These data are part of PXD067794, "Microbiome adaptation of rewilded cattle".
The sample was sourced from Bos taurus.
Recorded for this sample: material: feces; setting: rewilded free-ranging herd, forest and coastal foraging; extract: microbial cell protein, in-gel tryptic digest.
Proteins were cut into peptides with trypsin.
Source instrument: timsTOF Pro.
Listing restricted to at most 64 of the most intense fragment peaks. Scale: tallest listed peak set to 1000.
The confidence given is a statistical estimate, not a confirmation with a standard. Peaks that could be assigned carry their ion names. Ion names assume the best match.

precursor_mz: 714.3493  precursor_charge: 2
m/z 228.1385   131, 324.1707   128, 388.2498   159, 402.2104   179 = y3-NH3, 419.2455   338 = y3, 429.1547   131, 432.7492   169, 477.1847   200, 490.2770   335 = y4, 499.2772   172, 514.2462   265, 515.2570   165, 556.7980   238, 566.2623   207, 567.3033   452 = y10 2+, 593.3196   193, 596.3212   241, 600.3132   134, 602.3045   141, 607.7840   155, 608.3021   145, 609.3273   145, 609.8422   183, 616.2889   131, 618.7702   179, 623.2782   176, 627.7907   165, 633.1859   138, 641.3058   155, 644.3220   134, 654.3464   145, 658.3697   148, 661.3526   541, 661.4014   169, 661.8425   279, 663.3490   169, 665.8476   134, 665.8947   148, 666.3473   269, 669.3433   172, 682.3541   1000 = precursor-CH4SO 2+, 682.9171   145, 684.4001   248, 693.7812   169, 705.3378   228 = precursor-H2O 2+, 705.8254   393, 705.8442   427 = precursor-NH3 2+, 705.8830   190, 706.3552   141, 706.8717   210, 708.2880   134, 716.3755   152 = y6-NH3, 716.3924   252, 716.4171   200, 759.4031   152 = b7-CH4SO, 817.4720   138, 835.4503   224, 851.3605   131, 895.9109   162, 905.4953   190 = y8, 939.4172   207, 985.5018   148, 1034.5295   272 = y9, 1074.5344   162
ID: FM[Oxidation]VEATKDAPFR
Chance of being right: 0.90
Chemical formula: C64H98N16O19S; Calculated monoisotopic mass: 1426.6915 Da; Precursor error: -5.2 ppm; Matched intensity: 28%; From protein: Leukocyte elastase inhibitor (SERPINB1, Q1JPB0); Location: 174-185; Measured neutral mass: 1426.684 Da; Order taken from the database: F1-M2, A5-D8, P10-R12